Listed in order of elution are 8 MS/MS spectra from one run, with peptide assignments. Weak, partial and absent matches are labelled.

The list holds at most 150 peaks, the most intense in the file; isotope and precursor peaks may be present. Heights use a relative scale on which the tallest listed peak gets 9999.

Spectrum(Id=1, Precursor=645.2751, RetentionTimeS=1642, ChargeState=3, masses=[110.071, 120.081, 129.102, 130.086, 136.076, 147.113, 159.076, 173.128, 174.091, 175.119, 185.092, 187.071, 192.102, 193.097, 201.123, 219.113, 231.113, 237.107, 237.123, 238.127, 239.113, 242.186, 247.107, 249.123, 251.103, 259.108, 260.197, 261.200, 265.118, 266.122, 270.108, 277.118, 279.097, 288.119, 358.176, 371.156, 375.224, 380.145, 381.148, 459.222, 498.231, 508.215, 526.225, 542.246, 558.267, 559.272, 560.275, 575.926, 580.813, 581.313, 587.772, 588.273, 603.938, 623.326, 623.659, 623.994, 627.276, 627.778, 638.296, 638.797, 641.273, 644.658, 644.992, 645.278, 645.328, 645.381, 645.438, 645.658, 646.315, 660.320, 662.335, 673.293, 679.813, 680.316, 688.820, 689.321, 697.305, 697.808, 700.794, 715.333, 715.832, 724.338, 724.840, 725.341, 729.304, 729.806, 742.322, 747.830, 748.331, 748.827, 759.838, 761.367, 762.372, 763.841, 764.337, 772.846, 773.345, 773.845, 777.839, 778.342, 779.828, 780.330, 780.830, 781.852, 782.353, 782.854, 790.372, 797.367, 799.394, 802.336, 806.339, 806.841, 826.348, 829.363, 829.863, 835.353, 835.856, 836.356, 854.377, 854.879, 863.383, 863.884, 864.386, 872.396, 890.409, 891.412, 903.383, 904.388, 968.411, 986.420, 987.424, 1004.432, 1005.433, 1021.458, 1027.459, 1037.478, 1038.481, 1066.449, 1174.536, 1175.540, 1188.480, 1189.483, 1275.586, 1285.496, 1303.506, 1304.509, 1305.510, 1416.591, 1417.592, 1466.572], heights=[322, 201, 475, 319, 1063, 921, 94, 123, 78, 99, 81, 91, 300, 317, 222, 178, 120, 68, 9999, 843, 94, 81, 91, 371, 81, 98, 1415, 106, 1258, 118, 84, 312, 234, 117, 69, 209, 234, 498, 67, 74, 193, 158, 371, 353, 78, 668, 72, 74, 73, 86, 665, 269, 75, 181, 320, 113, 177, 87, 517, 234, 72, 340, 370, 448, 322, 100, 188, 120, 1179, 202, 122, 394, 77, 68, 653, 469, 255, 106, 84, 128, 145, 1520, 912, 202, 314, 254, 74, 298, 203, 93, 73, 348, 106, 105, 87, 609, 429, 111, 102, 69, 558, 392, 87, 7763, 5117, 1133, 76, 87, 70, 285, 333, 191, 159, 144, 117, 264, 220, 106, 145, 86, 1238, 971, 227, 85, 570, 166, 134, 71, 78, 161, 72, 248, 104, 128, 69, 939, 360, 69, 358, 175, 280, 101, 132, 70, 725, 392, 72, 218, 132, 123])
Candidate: TYDATTH[Oxidation]FETTC[Carbamidomethyl]DDIK
Probability correct: 35%
Alternative assignments: other, 65%
Ion assignments: {"110.071": "Imm-H", "120.081": "Imm-F", "129.102": "y1-H2O", "130.086": "y1-NH3", "136.076": "Imm-Y", "147.113": "y1", "237.123": "a2", "238.127": "a2 13C", "242.186": "y2-H2O", "247.107": "b2-H2O", "260.197": "y2", "261.200": "y2 13C", "265.118": "b2", "266.122": "b2 13C", "270.108": "int. DAT-H2O", "288.119": "int. DAT", "375.224": "y3", "380.145": "b3", "381.148": "b3 13C", "641.273": "y10++", "645.278": "p+++", "742.322": "y12++", "777.839": "y13++", "778.342": "y13++ 13C", "826.348": "y14-H2O++", "835.353": "y14++", "835.856": "y14++ 13C", "836.356": "y14++ 13C2"}

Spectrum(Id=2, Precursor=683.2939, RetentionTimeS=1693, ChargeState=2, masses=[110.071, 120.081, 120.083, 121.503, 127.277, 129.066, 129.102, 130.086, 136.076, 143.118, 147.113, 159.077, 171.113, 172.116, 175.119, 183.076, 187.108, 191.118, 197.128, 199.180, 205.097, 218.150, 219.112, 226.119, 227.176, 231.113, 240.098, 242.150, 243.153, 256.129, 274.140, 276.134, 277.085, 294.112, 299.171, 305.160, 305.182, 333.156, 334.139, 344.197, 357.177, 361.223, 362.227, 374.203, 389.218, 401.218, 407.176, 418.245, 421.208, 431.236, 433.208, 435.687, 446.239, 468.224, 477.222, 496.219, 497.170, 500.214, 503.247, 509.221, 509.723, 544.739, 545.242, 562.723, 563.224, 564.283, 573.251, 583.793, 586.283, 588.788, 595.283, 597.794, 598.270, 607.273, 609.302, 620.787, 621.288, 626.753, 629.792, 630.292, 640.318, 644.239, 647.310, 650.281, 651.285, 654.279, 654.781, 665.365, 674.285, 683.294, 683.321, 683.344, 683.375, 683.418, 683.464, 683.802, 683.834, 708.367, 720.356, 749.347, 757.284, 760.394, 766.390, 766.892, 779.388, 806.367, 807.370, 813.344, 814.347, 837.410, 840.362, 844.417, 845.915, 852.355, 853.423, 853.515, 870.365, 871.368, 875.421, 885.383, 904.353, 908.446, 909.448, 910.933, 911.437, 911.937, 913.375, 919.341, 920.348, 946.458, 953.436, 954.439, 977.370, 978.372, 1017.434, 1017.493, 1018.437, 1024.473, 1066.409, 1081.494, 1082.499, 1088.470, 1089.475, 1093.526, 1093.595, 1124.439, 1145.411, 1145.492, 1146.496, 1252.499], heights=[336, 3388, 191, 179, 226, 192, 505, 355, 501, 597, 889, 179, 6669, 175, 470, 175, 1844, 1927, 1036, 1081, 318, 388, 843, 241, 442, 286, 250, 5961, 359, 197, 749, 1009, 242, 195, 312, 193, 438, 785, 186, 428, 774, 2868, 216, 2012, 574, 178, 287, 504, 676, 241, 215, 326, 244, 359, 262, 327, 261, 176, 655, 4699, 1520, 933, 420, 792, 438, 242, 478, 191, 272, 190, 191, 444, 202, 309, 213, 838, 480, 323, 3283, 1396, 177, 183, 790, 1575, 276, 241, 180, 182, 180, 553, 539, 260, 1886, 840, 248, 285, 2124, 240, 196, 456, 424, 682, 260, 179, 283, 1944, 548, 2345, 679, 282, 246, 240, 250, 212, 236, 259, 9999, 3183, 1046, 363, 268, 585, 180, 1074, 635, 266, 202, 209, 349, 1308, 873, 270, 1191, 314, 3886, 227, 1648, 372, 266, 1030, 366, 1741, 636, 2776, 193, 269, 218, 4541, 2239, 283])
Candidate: IGAFGYM[Dioxidation]EC[Carbamidomethyl]SAK
Probability correct: 90%
Alternative assignments: none in contention
Molecular formula: C58H88N14O20S2; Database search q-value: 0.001; Protein's organism: Homo sapiens
Ion assignments: {"120.081": "Imm-F", "129.102": "y1-H2O", "130.086": "y1-NH3", "136.076": "Imm-Y", "143.118": "a2", "147.113": "y1", "171.113": "b2", "172.116": "b2 13C", "218.150": "y2", "242.150": "b3", "243.153": "b3 13C", "276.134": "int. GAF", "305.182": "y3", "333.156": "int. GAFG", "361.223": "a4", "362.227": "a4 13C", "389.218": "b4", "418.245": "a5", "446.239": "b5", "562.723": "y9++", "563.224": "y9++ 13C", "609.302": "b6", "626.753": "y11++", "674.285": "p-H2O++", "683.294": "p++", "757.284": "y6", "920.348": "y7", "977.370": "y8", "978.372": "y8 13C", "1124.439": "y9", "1252.499": "y11"}

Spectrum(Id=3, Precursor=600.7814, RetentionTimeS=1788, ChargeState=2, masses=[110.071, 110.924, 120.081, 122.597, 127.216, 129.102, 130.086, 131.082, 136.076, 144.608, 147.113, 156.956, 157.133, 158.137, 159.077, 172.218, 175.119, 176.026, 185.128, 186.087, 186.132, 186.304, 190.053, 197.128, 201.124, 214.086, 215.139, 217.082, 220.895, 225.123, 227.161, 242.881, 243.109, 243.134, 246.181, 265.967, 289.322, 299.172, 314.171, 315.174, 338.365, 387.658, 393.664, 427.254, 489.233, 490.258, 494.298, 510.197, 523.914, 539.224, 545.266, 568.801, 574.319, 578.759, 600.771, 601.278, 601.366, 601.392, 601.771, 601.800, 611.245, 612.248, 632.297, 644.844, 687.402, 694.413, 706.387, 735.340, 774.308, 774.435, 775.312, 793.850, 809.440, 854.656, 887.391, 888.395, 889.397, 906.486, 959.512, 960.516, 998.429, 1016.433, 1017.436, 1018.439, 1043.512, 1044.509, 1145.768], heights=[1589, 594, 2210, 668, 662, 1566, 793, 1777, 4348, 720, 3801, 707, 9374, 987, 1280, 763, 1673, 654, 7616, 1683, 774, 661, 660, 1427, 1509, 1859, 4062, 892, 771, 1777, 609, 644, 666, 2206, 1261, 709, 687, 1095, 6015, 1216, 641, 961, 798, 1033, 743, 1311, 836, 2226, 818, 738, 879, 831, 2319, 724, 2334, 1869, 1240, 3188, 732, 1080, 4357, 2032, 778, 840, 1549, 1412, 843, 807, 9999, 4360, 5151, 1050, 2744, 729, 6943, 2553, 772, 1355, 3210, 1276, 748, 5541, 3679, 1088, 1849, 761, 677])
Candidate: AIEIYTDM[Dioxidation]GR
Probability correct: 85%
Alternative assignments: other, 15%
Molecular formula: C50H81N13O19S; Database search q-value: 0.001; Protein's organism: Homo sapiens
Ion assignments: {"136.076": "Imm-Y", "157.133": "a2", "158.137": "a2 13C", "175.119": "y1", "185.128": "b2", "186.132": "b2 13C", "215.139": "int. IE-CO", "217.082": "int. TD", "225.123": "int. IE-H2O", "243.134": "int. IE", "314.171": "b3", "315.174": "b3 13C", "387.658": "y6++", "427.254": "b4", "510.197": "y4", "611.245": "y5", "612.248": "y5 13C", "774.308": "y6", "775.312": "y6 13C", "887.391": "y7", "888.395": "y7 13C", "889.397": "y7 13C2", "998.429": "y8-H2O", "1016.433": "y8", "1017.436": "y8 13C", "1018.439": "y8 13C2"}

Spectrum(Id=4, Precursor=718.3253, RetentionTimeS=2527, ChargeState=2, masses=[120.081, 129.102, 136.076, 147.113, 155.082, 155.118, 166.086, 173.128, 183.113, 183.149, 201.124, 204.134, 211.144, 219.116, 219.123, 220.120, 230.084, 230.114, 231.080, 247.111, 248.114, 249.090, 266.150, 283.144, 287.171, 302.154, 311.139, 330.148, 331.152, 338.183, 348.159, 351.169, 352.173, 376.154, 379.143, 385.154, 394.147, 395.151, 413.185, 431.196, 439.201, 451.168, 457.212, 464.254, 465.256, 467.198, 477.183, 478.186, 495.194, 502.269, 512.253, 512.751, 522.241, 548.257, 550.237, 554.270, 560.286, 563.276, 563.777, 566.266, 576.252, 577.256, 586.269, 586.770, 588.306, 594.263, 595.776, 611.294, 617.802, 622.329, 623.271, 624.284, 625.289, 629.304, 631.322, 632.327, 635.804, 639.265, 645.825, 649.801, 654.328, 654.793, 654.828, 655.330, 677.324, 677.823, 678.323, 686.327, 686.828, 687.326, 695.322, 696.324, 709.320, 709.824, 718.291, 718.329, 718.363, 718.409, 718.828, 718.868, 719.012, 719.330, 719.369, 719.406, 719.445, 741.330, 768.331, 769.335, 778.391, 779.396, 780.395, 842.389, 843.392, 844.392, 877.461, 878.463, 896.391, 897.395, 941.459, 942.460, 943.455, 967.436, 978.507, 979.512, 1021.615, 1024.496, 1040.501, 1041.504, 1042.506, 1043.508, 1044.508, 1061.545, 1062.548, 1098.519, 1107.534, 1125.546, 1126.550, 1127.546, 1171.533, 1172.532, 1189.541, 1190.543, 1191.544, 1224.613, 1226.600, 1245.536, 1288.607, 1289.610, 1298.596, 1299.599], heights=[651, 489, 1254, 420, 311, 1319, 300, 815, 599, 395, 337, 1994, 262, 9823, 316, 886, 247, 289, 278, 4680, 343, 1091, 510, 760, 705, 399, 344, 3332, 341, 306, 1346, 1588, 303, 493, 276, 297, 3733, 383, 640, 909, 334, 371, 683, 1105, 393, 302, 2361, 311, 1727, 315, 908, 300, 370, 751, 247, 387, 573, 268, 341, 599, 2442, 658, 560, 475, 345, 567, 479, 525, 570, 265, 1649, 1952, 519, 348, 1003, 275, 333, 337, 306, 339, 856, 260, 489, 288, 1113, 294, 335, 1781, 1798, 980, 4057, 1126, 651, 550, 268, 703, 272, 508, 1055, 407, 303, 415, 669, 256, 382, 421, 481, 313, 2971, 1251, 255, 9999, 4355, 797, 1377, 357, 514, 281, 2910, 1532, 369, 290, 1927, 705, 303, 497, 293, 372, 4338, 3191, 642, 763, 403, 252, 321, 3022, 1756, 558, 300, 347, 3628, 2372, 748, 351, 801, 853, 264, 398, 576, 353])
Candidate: MVM[Dioxidation]TVFAC[Carbamidomethyl]LM[Oxidation]GK
Probability correct: 75%
Alternative assignments: M[Dioxidation]VMTVFAC[Carbamidomethyl]LM[Oxidation]GK, 15%
Ion assignments (top candidate): {"120.081": "Imm-F", "129.102": "y1-H2O", "147.113": "y1", "204.134": "y2", "287.171": "y3-CH4SO", "351.169": "y3", "352.173": "y3 13C", "379.143": "int. FAC[Carbamidomethyl]", "394.147": "b3", "395.151": "b3 13C", "413.185": "y7-NH3++", "464.254": "y4", "465.256": "y4 13C", "467.198": "a4", "477.183": "b4-H2O", "478.186": "b4-H2O 13C", "495.194": "b4", "560.286": "y5-CH4SO", "566.266": "a5", "576.252": "b5-H2O", "577.256": "b5-H2O 13C", "594.263": "b5", "624.284": "y5", "625.289": "y5 13C", "631.322": "y6-CH4SO", "632.327": "y6-CH4SO 13C", "686.327": "p-CH4SO++", "686.828": "p-CH4SO++ 13C", "687.326": "p-CH4SO++ 13C2", "695.322": "y6", "696.324": "y6 13C", "709.320": "p-H2O++", "709.824": "p-H2O++ 13C", "718.329": "p++", "718.828": "p++ 13C", "719.330": "p++ 13C2", "741.330": "b6", "778.391": "y7-CH4SO", "779.396": "y7-CH4SO 13C", "780.395": "y7-CH4SO 13C2", "842.389": "y7", "843.392": "y7 13C", "844.392": "y7 13C2", "877.461": "y8-CH4SO", "878.463": "y8-CH4SO 13C", "941.459": "y8", "942.460": "y8 13C", "978.507": "y9-CH4SO", "979.512": "y9-CH4SO 13C", "1024.496": "y9-H2O", "1042.506": "y9", "1043.508": "y9 13C", "1044.508": "y9 13C2"}

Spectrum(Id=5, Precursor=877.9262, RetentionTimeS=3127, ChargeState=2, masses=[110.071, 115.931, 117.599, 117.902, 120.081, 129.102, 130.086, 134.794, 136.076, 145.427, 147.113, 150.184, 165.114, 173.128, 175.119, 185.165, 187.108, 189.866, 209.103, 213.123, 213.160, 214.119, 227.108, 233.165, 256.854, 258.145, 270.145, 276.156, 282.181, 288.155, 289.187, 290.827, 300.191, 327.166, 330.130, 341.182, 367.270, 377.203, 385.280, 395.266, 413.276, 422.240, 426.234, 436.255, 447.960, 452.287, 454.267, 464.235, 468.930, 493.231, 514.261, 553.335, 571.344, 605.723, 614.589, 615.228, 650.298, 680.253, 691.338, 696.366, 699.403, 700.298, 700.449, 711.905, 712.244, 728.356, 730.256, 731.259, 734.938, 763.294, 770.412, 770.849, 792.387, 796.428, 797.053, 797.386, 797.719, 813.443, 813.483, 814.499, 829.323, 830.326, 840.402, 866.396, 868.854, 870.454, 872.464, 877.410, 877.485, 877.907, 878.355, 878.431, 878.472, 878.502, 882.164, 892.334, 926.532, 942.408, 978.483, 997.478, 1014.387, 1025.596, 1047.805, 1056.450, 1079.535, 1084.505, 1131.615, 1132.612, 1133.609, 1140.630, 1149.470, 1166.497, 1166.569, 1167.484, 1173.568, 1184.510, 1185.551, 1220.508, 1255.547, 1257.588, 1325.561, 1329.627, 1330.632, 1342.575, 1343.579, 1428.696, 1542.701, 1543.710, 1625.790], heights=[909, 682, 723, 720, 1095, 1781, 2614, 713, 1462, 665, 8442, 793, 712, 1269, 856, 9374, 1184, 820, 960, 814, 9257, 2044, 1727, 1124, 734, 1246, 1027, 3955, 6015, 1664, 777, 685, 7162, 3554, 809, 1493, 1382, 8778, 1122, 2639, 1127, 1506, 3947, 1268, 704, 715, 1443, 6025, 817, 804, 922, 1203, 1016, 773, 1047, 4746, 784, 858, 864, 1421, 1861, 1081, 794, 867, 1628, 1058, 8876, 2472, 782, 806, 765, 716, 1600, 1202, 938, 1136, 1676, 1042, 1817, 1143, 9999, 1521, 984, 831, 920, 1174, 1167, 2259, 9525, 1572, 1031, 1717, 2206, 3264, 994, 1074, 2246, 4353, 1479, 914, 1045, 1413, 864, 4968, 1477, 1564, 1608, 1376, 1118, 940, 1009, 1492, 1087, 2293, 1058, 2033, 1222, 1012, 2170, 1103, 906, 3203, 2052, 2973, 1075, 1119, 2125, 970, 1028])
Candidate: LVSLSAQNLVDC[Trioxidation]STEK
Probability correct: 90%
Alternative assignments: none in contention
Molecular formula: C71H123N19O30S; Protein's organism: Homo sapiens
Ion assignments: {"129.102": "y1-H2O", "130.086": "y1-NH3", "147.113": "y1", "185.165": "a2", "187.108": "int. VS", "213.160": "b2", "258.145": "y2-H2O", "270.145": "int. SLS-H2O", "276.156": "y2", "282.181": "b3-H2O", "288.155": "int. SLS", "300.191": "b3", "377.203": "y3", "385.280": "a4", "395.266": "b4-H2O", "413.276": "b4", "464.235": "y4", "553.335": "b6-H2O", "571.344": "b6", "615.228": "y5", "699.403": "b7", "712.244": "y6-H2O", "730.256": "y6", "731.259": "y6 13C", "813.443": "b8", "829.323": "y7", "830.326": "y7 13C", "926.532": "b9", "942.408": "y8", "1025.596": "b10", "1056.450": "y9", "1140.630": "b11", "1166.497": "y10-H2O", "1167.484": "y10-NH3", "1184.510": "y10", "1255.547": "y11", "1325.561": "y12-NH3", "1342.575": "y12", "1343.579": "y12 13C", "1542.701": "y14", "1543.710": "y14 13C"}

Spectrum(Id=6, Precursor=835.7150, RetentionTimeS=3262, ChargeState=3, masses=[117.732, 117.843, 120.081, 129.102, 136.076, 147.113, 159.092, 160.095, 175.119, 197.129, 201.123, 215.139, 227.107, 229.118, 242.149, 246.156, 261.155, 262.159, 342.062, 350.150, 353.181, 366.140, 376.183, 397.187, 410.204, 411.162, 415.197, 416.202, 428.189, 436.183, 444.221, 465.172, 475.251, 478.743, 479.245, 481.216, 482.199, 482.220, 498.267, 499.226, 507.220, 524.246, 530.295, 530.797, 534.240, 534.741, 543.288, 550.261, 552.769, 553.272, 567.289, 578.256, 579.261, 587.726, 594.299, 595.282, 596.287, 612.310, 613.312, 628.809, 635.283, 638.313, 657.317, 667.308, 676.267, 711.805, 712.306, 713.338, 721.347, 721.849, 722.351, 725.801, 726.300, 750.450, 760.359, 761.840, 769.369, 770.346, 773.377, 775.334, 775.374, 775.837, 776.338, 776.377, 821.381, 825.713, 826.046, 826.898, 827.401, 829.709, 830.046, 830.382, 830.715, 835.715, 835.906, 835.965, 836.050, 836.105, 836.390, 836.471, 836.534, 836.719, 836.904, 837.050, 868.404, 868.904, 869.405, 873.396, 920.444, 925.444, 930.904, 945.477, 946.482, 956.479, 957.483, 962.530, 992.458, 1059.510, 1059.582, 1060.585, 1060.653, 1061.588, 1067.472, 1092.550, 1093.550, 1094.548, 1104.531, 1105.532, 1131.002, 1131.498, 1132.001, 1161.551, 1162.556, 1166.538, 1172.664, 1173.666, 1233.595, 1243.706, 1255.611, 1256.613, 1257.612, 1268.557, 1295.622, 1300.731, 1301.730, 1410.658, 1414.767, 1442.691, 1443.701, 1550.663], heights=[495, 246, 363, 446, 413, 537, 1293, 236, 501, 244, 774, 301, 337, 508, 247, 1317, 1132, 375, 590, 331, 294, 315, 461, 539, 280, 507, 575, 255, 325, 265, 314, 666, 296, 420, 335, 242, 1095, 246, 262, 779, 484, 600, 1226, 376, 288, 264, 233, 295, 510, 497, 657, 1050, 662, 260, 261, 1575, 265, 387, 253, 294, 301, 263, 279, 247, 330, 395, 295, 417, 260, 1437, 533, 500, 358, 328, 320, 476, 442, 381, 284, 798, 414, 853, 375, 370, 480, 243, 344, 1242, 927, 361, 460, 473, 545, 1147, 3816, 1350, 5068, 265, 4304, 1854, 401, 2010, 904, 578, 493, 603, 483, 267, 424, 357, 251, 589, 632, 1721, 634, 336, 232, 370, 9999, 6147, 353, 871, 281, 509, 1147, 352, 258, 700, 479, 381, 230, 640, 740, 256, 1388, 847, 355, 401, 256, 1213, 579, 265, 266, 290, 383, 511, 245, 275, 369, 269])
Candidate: FNEEHIPDSPFVVPVASPSGDAR, carrying a calcium ion in place of two protons (+37.947 Da) at an undetermined site
Probability correct: 40%
Alternative assignments: other, 60%
Ion assignments: {"120.081": "Imm-F", "175.119": "y1", "246.156": "y2", "478.743": "y10++", "479.245": "y10++ 13C", "676.267": "b11++", "725.801": "b12++", "726.300": "b12++ 13C", "760.359": "y8", "770.346": "b6", "775.334": "b13++", "775.837": "b13++ 13C", "776.338": "b13++ 13C2", "829.709": "p-H2O+++", "830.046": "p-H2O+++ 13C", "830.382": "p-H2O+++ 13C2", "830.715": "p-H2O+++ 13C3", "835.715": "p+++", "868.404": "y17++", "868.904": "y17++ 13C", "869.405": "y17++ 13C2", "873.396": "b15++", "956.479": "y10", "957.483": "y10 13C"}

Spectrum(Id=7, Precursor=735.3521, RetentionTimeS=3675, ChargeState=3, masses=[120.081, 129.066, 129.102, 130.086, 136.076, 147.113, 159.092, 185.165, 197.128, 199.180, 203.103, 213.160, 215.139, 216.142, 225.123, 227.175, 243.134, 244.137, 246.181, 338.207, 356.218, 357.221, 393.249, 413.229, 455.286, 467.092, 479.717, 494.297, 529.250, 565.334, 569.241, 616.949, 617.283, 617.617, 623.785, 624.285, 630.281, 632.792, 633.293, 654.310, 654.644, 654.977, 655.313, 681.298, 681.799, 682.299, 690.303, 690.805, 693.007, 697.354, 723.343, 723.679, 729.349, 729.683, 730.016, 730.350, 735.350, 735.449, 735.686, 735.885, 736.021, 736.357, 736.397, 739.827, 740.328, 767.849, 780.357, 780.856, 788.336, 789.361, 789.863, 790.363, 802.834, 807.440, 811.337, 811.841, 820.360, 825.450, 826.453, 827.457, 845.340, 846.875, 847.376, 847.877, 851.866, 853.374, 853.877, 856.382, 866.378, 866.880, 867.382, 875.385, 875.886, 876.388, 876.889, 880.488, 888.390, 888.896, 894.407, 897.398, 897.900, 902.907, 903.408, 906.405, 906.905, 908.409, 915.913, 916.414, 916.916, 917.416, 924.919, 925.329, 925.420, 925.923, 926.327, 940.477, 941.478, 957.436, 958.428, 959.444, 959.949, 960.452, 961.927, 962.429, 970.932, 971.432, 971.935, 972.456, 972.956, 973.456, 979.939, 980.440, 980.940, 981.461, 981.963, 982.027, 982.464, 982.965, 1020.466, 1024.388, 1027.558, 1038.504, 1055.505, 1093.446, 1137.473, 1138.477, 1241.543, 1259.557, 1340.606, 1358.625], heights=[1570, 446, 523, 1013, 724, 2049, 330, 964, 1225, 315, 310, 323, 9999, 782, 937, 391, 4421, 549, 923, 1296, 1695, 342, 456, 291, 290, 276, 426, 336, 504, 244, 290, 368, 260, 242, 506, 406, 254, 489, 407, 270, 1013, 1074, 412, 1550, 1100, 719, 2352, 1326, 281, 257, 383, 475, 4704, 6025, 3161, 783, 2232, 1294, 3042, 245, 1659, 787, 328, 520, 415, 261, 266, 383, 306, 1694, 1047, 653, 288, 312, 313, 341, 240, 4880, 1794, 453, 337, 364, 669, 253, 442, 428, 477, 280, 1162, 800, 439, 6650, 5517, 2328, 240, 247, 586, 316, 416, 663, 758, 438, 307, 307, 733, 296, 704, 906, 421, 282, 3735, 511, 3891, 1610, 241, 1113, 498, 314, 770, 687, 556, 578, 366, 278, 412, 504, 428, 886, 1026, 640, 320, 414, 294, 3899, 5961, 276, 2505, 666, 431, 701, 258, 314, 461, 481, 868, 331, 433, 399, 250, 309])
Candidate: not identified

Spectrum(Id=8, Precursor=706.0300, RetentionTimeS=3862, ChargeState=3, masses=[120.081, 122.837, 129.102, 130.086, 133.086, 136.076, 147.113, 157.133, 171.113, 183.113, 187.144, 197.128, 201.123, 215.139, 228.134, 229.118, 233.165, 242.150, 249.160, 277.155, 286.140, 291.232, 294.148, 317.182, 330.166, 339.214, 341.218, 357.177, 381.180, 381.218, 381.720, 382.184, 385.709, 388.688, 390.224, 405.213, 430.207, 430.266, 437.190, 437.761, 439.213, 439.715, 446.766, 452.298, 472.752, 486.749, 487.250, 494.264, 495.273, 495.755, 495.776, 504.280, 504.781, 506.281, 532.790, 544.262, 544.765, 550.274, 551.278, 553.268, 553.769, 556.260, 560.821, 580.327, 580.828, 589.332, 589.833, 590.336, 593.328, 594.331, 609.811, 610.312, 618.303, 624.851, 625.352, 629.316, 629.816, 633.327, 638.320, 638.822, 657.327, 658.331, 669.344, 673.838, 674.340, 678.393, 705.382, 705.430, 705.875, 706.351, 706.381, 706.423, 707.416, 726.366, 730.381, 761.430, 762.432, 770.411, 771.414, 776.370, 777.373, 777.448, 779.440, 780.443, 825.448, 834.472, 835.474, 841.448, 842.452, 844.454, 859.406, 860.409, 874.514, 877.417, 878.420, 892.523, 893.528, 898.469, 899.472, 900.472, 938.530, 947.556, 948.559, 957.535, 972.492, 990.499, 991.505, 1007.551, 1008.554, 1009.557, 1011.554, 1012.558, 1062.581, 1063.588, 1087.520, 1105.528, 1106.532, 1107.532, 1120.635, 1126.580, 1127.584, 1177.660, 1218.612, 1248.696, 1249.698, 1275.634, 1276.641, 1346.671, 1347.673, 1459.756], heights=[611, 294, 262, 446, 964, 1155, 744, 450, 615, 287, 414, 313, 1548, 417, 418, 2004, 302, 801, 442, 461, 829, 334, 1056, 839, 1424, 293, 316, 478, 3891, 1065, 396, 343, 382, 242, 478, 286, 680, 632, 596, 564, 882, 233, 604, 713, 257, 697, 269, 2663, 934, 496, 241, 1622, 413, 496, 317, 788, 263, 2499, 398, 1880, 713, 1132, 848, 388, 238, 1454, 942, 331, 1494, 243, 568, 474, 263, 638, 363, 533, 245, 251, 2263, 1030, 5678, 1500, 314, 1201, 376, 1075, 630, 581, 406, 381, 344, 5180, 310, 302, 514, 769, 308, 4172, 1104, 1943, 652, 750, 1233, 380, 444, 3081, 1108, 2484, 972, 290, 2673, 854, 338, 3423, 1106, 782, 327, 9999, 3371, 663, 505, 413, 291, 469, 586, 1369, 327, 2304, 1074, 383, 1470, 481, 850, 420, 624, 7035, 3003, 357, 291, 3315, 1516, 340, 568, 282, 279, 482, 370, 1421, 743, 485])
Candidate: S[Phospho]IRLPETIDLGALYLSM[Oxidation]K
Probability correct: 95%
Alternative assignments: none in contention
Molecular formula: C91H155N22O31PS; Protein's organism: Homo sapiens
Ion assignments: {"129.102": "y1-H2O", "130.086": "y1-NH3", "136.076": "Imm-Y", "147.113": "y1", "171.113": "int. LG", "183.113": "b2-H3PO4", "187.144": "int. TI-CO", "197.128": "int. TI-H2O", "201.123": "int. LS", "215.139": "int. TI", "229.118": "int. ID", "242.150": "int. LGA", "249.160": "int. LY-CO", "277.155": "int. LY", "286.140": "int. DLG", "294.148": "y2", "317.182": "y3-CH4SO", "330.166": "int. TID", "339.214": "b3-H3PO4", "357.177": "int. DLGA", "381.180": "y3", "382.184": "y3 13C", "385.709": "y6++", "388.688": "b6++", "390.224": "b7-H3PO4++", "405.213": "int. GALY", "430.207": "b7-H2O++", "430.266": "y4-CH4SO", "437.190": "b3", "439.213": "b7++", "439.715": "b7++ 13C", "446.766": "b8-H3PO4++", "452.298": "b4-H3PO4", "486.749": "b8-H2O++", "487.250": "b8-H2O++ 13C", "494.264": "y4", "495.755": "b8++", "504.280": "b9-H3PO4++", "504.781": "b9-H3PO4++ 13C", "506.281": "y9++", "544.262": "b9-H2O++", "544.765": "b9-H2O++ 13C", "550.274": "b4", "551.278": "b4 13C", "553.268": "b9++", "553.769": "b9++ 13C", "556.260": "int. PETID", "560.821": "b10-H3PO4++", "589.332": "b11-H3PO4++", "589.833": "b11-H3PO4++ 13C", "590.336": "b11-H3PO4++ 13C2", "593.328": "y5-CH4SO", "594.331": "y5-CH4SO 13C", "609.811": "b10++", "610.312": "b10++ 13C", "624.851": "b12-H3PO4++", "625.352": "b12-H3PO4++ 13C", "629.316": "b5-H2O", "638.320": "b11++", "638.822": "b11++ 13C", "657.327": "y5", "658.331": "y5 13C", "669.344": "int. PETIDL", "673.838": "b12++", "674.340": "b12++ 13C", "678.393": "b6-H3PO4", "730.381": "b13++", "770.411": "y6", "771.414": "y6 13C", "776.370": "b6", "777.373": "b6 13C", "777.448": "y7-CH4SO", "779.440": "b7-H3PO4", "780.443": "b7-H3PO4 13C", "834.472": "y8-CH4SO", "835.474": "y8-CH4SO 13C", "841.448": "y7", "842.452": "y7 13C", "859.406": "b7-H2O", "860.409": "b7-H2O 13C", "877.417": "b7", "878.420": "b7 13C", "892.523": "b8-H3PO4", "893.528": "b8-H3PO4 13C", "898.469": "y8", "899.472": "y8 13C", "900.472": "y8 13C2", "947.556": "y9-CH4SO", "948.559": "y9-CH4SO 13C", "972.492": "b8-H2O", "990.499": "b8", "991.505": "b8 13C", "1007.551": "b9-H3PO4", "1008.554": "b9-H3PO4 13C", "1009.557": "b9-H3PO4 13C2", "1011.554": "y9", "1012.558": "y9 13C", "1062.581": "y10-CH4SO", "1063.588": "y10-CH4SO 13C", "1087.520": "b9-H2O", "1105.528": "b9", "1106.532": "b9 13C", "1107.532": "b9 13C2", "1120.635": "b10-H3PO4", "1126.580": "y10", "1127.584": "y10 13C", "1177.660": "b11-H3PO4", "1218.612": "b10", "1248.696": "b12-H3PO4", "1249.698": "b12-H3PO4 13C", "1275.634": "b11", "1276.641": "b11 13C", "1346.671": "b12", "1347.673": "b12 13C", "1459.756": "b13"}

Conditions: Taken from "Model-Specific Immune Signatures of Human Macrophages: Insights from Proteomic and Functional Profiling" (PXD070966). Material from Homo sapiens was analysed. The study compares the proteomes of primary human blood monocyte-derived macrophages with the macrophage-like cell line models THP-1 and BLaER1. Cells were left untreated or stimulated with IFN-gamma or IL-4 for 6, 24 or 48 hours and analysed by label-free proteomics alongside metabolic assays. These runs are primary macrophages from one donor, IFN-gamma-stimulated or untreated at 48 hours. Sample conditions: material: PBMC-derived macrophages; treatment: IFN-gamma; dose: 10 ng/mL; time: 48 h; medium: RPMI-1640 with 5% human serum and M-CSF. The proteins had been digested by trypsin. Note that the data were acquired on Orbitrap Exploris 480 with HCD fragmentation.